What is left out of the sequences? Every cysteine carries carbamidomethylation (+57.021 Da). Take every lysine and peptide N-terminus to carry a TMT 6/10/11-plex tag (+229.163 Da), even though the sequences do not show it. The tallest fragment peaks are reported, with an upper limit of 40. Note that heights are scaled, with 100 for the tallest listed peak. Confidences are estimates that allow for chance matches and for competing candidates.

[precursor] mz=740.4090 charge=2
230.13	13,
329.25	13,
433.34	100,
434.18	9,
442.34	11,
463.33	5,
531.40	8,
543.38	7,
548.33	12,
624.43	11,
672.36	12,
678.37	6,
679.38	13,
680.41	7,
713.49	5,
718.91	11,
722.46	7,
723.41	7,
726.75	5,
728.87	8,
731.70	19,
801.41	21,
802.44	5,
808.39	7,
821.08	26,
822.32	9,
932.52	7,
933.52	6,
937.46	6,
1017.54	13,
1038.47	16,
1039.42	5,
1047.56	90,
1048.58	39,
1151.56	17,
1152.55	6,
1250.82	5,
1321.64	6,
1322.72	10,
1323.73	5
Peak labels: y2+ +GK (433.34), y3+ +N(deam) (548.33), y4+ +M (679.38), y5+ +E (808.39), y6+ +E (937.46), y7+ +T (1038.47), y8+ +I (1151.56), b1+ +V (329.25), b2+ +I (442.34), b3+ +T (543.38), b4+ +E (672.36), b5+ +E (801.41), b6+ +M (932.52), b7+ +N(deam) (1047.56), y3-NH3+ (531.40), precursor-H2O++ (731.70), y2+ 13C (434.18), y4+ 13C (680.41), b5+ 13C (802.44), y7+ 13C (1039.42), b7+ 13C (1048.58), y8+ 13C (1152.55)
Possible peptides:
1) VITEEMN(deam)GK: 0.99
Mods: deamidation on N7
Molecular formula: C58[13C]8H112N12[15N]2O21S
Theoretical neutral mass: 1478.8056 Da
Intensity explained: 73%
Backbone bonds with an ion: 7 of 8
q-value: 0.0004
Source protein: Band 4.1-like protein 2 (EPB41L2, O43491)
Residues the ladder does not order: G8-K9

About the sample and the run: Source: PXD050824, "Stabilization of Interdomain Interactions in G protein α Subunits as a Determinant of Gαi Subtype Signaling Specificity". Biological source: Homo sapiens. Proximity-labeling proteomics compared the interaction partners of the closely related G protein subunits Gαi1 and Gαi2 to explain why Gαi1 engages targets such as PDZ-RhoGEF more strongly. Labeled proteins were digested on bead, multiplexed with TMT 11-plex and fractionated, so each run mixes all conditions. On-bead tryptic digestion of proximity-labeled proteins, TMT 11-plex labeling, high-pH reversed-phase fractionation into eight fractions; nanoLC C18 50 cm, Orbitrap Fusion with multinotch SPS-MS3 quantitation. Enzyme used for proteolysis: trypsin. Spectra were acquired by CID fragmentation; the instrument was Orbitrap Fusion. Expect fragment mass errors of up to 0.5 m/z.